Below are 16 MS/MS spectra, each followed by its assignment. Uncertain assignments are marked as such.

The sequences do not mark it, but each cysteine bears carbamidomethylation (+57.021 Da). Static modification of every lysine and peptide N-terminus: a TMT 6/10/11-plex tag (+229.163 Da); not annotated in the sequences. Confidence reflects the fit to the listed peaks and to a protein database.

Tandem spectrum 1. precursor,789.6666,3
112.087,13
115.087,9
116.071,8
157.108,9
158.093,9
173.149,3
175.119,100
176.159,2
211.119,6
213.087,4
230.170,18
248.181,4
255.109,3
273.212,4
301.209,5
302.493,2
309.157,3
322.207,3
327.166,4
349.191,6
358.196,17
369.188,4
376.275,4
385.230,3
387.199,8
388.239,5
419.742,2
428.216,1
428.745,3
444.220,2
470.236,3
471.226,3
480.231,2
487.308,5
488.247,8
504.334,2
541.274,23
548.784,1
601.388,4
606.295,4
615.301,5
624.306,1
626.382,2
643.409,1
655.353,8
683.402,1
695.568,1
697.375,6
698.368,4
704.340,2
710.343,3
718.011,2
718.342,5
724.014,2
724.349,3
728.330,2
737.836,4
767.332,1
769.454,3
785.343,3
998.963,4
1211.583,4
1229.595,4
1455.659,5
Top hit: none found

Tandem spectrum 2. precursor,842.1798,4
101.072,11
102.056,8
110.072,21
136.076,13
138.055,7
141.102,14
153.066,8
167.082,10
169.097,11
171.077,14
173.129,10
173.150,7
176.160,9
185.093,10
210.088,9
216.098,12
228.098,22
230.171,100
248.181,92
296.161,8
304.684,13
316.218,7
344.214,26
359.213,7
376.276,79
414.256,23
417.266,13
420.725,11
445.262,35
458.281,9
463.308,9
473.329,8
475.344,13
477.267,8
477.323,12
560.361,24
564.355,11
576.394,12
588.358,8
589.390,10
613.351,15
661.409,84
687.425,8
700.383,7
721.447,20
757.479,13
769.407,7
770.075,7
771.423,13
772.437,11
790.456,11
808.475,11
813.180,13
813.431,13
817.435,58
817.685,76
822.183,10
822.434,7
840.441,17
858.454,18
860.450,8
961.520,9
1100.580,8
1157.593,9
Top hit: not identified

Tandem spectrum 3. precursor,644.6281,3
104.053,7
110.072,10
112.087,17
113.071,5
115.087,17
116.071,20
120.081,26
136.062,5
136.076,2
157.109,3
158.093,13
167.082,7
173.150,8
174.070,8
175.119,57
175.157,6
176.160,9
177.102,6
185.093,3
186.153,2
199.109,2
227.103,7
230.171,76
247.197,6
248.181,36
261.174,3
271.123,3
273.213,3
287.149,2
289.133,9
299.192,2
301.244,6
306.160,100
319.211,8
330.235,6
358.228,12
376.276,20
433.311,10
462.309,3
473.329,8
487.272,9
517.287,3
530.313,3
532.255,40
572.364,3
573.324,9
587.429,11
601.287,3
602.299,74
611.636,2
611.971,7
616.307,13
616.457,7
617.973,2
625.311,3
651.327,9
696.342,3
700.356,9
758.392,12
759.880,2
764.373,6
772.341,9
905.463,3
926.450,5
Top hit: QEDVGFRGNS[Phospho]PEMR via the M+1 peak [99%]
Formula: C74[13C]4H125N23[15N]O29PS
Bond coverage: 8 of 13
Order not fixed by the main ion series: V4-G5, R7-S10, P11-E12
Peaks accounted for:
m/z 104.053: imm(M)
m/z 112.087: imm(R-NH3)
m/z 120.081: imm(F)
m/z 157.109: y1-H2O
m/z 158.093: y1-NH3
m/z 175.119: y1
m/z 199.109: internal-PE-CO
m/z 227.103: internal-PE
m/z 230.171: intact tag
m/z 289.133: y2-NH3
m/z 306.160: y2
m/z 330.235: a1
m/z 358.228: b1
m/z 487.272: b2
m/z 532.255: y4
m/z 602.299: b3
m/z 611.636: precursor-H3PO4^3
m/z 611.971: precursor-H3PO4^3 isotope
m/z 616.307: y11-H3PO4^2
m/z 651.327: b10-H3PO4^2
m/z 758.392: b5
m/z 764.373: b12-H3PO4^2
m/z 772.341: y7-H3PO4
m/z 905.463: b6

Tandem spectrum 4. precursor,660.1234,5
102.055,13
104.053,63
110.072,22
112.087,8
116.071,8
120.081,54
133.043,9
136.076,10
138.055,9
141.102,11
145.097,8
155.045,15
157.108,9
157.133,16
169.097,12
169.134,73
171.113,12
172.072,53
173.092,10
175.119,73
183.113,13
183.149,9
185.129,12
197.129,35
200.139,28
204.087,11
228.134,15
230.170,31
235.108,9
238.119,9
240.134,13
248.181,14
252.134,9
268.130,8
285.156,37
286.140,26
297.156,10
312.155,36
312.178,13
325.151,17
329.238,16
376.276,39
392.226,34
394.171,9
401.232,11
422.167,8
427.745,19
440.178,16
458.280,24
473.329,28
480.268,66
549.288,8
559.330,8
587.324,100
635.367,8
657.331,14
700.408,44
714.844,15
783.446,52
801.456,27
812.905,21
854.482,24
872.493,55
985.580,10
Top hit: not identified

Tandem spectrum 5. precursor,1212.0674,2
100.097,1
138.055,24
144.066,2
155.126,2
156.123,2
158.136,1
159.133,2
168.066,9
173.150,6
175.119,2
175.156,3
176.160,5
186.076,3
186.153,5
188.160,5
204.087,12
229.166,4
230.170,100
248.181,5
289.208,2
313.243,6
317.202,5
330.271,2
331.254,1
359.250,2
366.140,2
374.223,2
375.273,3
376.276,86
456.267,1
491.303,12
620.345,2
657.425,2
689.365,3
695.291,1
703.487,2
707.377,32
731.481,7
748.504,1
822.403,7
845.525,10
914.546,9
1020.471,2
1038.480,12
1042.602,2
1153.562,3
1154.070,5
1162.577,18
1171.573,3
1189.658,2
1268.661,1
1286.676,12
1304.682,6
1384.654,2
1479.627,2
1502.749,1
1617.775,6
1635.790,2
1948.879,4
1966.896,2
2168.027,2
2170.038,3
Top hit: unassigned

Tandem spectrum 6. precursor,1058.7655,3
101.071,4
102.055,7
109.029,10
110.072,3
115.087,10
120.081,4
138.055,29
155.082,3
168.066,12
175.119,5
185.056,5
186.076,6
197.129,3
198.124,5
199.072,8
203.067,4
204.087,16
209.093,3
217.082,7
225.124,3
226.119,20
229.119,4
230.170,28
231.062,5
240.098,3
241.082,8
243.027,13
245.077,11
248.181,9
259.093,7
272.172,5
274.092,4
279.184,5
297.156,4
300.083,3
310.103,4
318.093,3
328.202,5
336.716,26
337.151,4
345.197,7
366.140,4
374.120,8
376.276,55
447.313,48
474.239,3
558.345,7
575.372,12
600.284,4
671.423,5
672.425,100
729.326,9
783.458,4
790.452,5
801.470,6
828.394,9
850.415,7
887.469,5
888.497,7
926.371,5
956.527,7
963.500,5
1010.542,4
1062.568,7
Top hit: not identified

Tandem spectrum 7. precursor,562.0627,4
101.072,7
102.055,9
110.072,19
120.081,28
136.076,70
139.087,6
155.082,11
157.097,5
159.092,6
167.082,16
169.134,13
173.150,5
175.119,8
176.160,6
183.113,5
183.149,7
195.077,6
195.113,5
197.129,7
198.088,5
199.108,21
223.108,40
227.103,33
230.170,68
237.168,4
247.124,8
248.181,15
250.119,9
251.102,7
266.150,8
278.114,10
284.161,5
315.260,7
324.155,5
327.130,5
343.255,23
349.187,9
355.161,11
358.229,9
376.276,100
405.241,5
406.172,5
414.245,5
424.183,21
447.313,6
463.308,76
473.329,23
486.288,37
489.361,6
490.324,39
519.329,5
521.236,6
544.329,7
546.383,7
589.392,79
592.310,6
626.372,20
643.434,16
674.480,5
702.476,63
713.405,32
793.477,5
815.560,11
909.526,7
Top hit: LFVLLPEQS[Phospho]PVSYSK [99%]
Formula: C97[13C]8H168N19[15N]2O30P
Bond coverage: 10 of 14
Order not fixed by the main ion series: P6-S9, P10-V11
Peaks accounted for:
m/z 101.072: imm(Q)
m/z 102.055: imm(E)
m/z 120.081: imm(F)
m/z 136.076: imm(Y)
m/z 169.134: internal-PV-CO
m/z 197.129: internal-PV
m/z 199.108: internal-PE-CO
m/z 223.108: internal-SY-CO
m/z 227.103: internal-PE
m/z 230.170: intact tag
m/z 251.102: internal-SY
m/z 266.150: internal-PVS-H2O
m/z 284.161: internal-PVS
m/z 315.260: a1
m/z 343.255: b1
m/z 355.161: internal-PEQ
m/z 376.276: y1
m/z 463.308: y2
m/z 490.324: b2
m/z 589.392: b3
m/z 626.372: y3
m/z 674.480: a4
m/z 702.476: b4
m/z 713.405: y4
m/z 815.560: b5
m/z 909.526: y6

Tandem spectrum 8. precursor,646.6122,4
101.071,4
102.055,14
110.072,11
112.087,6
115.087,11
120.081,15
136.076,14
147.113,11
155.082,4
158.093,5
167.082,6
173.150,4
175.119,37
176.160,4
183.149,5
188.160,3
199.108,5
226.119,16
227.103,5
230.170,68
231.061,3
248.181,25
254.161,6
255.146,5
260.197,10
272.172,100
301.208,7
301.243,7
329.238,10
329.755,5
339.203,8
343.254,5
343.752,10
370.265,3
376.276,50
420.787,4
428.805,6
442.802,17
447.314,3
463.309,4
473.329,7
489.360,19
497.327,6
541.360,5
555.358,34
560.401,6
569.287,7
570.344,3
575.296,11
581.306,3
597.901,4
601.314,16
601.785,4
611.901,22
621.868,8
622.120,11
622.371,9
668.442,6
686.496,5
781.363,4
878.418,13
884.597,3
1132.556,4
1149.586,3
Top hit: no reliable match

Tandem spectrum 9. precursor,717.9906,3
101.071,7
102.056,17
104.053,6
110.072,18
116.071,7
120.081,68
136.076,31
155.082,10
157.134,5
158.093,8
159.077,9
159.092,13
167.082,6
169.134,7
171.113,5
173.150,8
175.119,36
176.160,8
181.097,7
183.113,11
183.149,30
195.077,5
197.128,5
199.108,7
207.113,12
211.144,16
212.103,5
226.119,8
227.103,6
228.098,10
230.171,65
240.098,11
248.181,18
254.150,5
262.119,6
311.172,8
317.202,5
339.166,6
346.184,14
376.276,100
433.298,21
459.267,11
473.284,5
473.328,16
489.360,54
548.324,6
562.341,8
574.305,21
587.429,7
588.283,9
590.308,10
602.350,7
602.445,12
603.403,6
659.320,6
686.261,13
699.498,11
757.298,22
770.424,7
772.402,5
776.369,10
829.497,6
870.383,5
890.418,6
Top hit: SS[Phospho]SDALSASFNGEMLGNR [55%] or SSS[Phospho]DALSASFNGEMLGNR [40%]
Peaks accounted for (best match):
m/z 102.056: imm(E)
m/z 104.053: imm(M)
m/z 120.081: imm(F)
m/z 158.093: y1-NH3
m/z 175.119: y1
m/z 230.171: intact tag
m/z 317.202: b1
m/z 346.184: y3
m/z 459.267: y4
m/z 588.283: b4-H3PO4
m/z 590.308: y5
m/z 659.320: b5-H3PO4
m/z 686.261: b4
m/z 757.298: b5
m/z 772.402: b6-H3PO4
m/z 776.369: y7
m/z 870.383: b6
m/z 890.418: y8

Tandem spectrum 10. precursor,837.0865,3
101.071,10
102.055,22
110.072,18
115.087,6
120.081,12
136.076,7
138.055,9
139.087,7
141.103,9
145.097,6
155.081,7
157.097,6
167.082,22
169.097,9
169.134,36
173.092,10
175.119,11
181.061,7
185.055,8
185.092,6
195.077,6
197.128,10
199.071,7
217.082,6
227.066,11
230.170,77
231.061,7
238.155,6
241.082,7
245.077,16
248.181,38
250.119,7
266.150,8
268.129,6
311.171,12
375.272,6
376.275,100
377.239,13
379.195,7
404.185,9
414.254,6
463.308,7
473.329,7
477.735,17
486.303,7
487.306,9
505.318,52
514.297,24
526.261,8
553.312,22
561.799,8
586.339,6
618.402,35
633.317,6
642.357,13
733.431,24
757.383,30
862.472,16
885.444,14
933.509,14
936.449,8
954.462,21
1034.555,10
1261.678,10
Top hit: FHQDQS[Phospho]PVGGLTAEDIEK [99%]
Formula: C101[13C]8H172N25[15N]2O38P
Bond coverage: 13 of 17
Order not fixed by the main ion series: S6-V8, G9-L11
Peaks accounted for:
m/z 101.071: imm(Q)
m/z 102.055: imm(E)
m/z 110.072: imm(H)
m/z 120.081: imm(F)
m/z 145.097: internal-TA-CO
m/z 155.081: internal-TA-H2O
m/z 157.097: internal-VG
m/z 169.134: internal-PV-CO
m/z 173.092: internal-TA
m/z 197.128: internal-PV
m/z 217.082: internal-ED-CO
m/z 227.066: internal-ED-H2O
m/z 230.170: intact tag
m/z 245.077: internal-ED
m/z 311.171: internal-PVGG
m/z 376.275: y1
m/z 377.239: b1
m/z 379.195: b4^2
m/z 477.735: b6-H3PO4^2
m/z 486.303: a2
m/z 487.306: y2-H2O
m/z 505.318: y2
m/z 514.297: b2
m/z 526.261: b7-H3PO4^2
m/z 618.402: y3
m/z 642.357: b3
m/z 733.431: y4
m/z 757.383: b4
m/z 862.472: y5
m/z 885.444: b5
m/z 933.509: y6
m/z 954.462: b6-H3PO4
m/z 1034.555: y7
m/z 1261.678: y10

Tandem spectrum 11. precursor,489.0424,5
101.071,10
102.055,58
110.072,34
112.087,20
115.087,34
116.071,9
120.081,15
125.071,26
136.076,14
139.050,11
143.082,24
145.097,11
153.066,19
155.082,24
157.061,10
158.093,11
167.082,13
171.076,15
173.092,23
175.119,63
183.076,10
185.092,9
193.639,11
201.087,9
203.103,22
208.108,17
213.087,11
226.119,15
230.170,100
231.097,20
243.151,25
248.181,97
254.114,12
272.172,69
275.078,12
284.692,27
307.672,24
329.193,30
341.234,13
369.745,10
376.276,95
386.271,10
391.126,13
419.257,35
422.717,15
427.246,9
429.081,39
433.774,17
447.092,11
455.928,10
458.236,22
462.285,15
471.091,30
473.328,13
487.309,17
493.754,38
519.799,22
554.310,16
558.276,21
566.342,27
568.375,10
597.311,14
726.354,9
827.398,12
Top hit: not identified

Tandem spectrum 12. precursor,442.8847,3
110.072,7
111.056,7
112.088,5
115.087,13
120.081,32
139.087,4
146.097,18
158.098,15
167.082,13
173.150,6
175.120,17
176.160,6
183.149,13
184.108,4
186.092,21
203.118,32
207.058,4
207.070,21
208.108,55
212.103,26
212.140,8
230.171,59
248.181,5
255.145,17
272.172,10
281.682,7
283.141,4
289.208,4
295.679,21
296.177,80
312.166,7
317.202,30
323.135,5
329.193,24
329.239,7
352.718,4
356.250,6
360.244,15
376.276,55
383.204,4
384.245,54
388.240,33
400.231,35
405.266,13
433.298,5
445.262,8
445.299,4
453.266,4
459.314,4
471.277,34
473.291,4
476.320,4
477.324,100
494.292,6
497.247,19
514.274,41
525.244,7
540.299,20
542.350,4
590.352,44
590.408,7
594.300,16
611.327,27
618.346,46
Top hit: SAT[Phospho]FPNAGPR [99%]
Formula: C52[13C]4H89N15[15N]O19P
Bond coverage: 8 of 9
Order not fixed by the main ion series: T3-F4
Peaks accounted for:
m/z 112.088: imm(R-NH3)
m/z 120.081: imm(F)
m/z 175.120: y1
m/z 230.171: intact tag
m/z 255.145: y2-NH3
m/z 272.172: y2
m/z 283.141: internal-PNA
m/z 289.208: a1
m/z 312.166: y3-NH3
m/z 317.202: b1
m/z 329.193: y3
m/z 360.244: a2
m/z 383.204: y4-NH3
m/z 388.240: b2
m/z 400.231: y4
m/z 471.277: b3-H3PO4
m/z 497.247: y5-NH3
m/z 514.274: y5
m/z 594.300: y6-NH3
m/z 611.327: y6
m/z 618.346: b4-H3PO4

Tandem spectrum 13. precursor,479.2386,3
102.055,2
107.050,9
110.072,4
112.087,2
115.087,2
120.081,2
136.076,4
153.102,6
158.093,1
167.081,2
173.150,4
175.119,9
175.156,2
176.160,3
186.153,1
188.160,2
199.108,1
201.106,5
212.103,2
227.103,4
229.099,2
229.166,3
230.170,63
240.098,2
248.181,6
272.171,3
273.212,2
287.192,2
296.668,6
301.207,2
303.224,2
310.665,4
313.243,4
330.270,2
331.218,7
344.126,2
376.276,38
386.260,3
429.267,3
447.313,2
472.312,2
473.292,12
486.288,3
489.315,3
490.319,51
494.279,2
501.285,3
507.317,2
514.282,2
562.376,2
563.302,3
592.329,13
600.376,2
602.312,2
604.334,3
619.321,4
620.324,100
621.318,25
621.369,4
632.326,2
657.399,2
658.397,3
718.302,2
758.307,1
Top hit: TYS[Phospho]GPMNK [99%]
Formula: C54[13C]8H101N12[15N]2O20PS
Bond coverage: 5 of 7
Order not fixed by the main ion series: S3-G4, P5-M6
Peaks accounted for:
m/z 136.076: imm(Y)
m/z 201.106: internal-PM-CO
m/z 229.099: internal-PM
m/z 230.170: intact tag
m/z 303.224: a1
m/z 331.218: b1
m/z 376.276: y1
m/z 472.312: y2-H2O
m/z 473.292: y2-NH3
m/z 490.319: y2
m/z 494.279: b2
m/z 563.302: b3-H3PO4
m/z 604.334: y3-NH3
m/z 620.324: b4-H3PO4
m/z 621.318: b4-H3PO4 isotope
m/z 718.302: b4

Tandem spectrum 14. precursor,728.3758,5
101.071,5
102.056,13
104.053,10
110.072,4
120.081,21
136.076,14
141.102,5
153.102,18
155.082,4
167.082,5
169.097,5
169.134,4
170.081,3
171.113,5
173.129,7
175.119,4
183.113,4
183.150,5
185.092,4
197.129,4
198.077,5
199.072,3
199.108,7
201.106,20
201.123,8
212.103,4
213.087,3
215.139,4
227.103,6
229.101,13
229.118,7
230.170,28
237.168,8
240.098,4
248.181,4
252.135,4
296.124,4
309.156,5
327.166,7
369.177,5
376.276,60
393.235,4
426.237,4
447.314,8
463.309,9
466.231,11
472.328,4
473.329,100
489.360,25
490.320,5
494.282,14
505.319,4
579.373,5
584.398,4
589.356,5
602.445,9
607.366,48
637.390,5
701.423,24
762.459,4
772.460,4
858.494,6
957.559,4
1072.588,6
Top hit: unassigned

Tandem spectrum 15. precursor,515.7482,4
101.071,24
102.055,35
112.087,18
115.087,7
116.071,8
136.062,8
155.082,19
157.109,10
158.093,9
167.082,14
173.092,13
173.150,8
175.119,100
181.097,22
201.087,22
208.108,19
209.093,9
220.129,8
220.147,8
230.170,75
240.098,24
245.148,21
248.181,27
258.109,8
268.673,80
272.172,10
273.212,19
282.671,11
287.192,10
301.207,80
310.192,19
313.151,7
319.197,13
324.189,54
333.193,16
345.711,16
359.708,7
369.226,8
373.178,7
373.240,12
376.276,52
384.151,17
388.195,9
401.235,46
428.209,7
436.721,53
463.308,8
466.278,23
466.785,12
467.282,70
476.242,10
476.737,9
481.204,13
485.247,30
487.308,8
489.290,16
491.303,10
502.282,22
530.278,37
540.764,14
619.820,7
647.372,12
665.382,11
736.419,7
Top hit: APS[Phospho]PTAEQPPGGGDSARR [95%]
Formula: C79[13C]4H136N26[15N]O32P
Bond coverage: 6 of 17
Order not fixed by the main ion series: P2-Q8, G11-D14, S15-R17
Peaks accounted for:
m/z 101.071: imm(Q)
m/z 102.055: imm(E)
m/z 112.087: imm(R-NH3)
m/z 157.109: y1-H2O
m/z 158.093: y1-NH3
m/z 175.119: y1
m/z 230.170: intact tag
m/z 245.148: y4^2
m/z 273.212: a1
m/z 301.207: b1
m/z 384.151: internal-PGGGD
m/z 388.195: y8^2
m/z 428.209: y9-NH3^2
m/z 436.721: y9^2
m/z 467.282: b3-H3PO4
m/z 476.242: y10-H2O^2
m/z 476.737: y10-NH3^2
m/z 481.204: internal-PPGGGD
m/z 485.247: y10^2
m/z 489.290: y4
m/z 540.764: y11-NH3^2
m/z 665.382: b5-H3PO4
m/z 736.419: b6-H3PO4

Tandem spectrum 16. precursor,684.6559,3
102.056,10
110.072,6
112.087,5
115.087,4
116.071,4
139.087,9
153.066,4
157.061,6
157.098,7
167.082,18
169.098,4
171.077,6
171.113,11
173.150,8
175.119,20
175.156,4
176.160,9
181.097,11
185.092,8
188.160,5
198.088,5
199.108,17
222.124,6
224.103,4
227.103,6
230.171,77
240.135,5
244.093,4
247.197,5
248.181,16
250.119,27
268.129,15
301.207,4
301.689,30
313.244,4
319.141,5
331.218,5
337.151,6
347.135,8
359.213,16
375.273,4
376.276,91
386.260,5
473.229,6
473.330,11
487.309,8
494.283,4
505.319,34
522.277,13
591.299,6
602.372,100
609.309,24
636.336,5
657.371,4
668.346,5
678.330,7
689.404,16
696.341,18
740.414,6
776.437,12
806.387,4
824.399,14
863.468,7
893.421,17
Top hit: EYSSQS[Phospho]PTSSSPEK [90%] or EYSSQSPT[Phospho]SSSPEK [5%]
Formula: C78[13C]8H137N18[15N]2O35P
Bond coverage: 11 of 13
Order not fixed by the main ion series: S6-T8
Peaks accounted for (best match):
m/z 102.056: imm(E)
m/z 157.098: internal-SP-CO
m/z 167.082: internal-SP-H2O
m/z 171.113: internal-PT-CO
m/z 181.097: internal-PT-H2O
m/z 185.092: internal-SP
m/z 199.108: internal-PT
m/z 227.103: internal-PE
m/z 230.171: intact tag
m/z 301.689: y3^2
m/z 331.218: a1
m/z 359.213: b1
m/z 376.276: y1
m/z 487.309: y2-H2O
m/z 494.283: a2
m/z 505.319: y2
m/z 522.277: b2
m/z 591.299: b3-H2O
m/z 602.372: y3
m/z 609.309: b3
m/z 668.346: a4
m/z 678.330: b4-H2O
m/z 689.404: y4
m/z 696.341: b4
m/z 776.437: y5
m/z 806.387: b5-H2O
m/z 824.399: b5
m/z 863.468: y6
m/z 893.421: b6-H3PO4

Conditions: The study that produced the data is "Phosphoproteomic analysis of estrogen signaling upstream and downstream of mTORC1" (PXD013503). Sampled organism(s): Homo sapiens. Analysis was carried out on Q Exactive.